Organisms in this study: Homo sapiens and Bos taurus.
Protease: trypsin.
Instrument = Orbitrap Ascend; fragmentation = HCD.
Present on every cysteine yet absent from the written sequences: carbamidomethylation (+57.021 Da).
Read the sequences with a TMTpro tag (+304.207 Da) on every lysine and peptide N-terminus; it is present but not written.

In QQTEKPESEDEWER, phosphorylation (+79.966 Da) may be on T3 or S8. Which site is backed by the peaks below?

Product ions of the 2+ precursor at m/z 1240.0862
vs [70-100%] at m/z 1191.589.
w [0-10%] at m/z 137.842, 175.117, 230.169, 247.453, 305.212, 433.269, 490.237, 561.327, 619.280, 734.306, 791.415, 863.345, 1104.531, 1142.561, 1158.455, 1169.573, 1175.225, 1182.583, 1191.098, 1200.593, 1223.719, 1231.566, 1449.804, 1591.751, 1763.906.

Ion(s) b4+ at 791.415, b5+ at 1223.719 and b7+ at 1449.804: match for S8, no match for T3. It is on S8, making the peptide QQTEKPES(ph)EDEWER.

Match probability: 99%
Fragment annotation:
y1+	175.117
tag ion	305.212
b1+	433.269
y3+	490.237
b2+	561.327
y4+	619.280
y5+	734.306
b4+	791.415
y6+	863.345
y9-H3PO4+	1158.455
b5+	1223.719
precursor-NH3++	1231.566
b7+	1449.804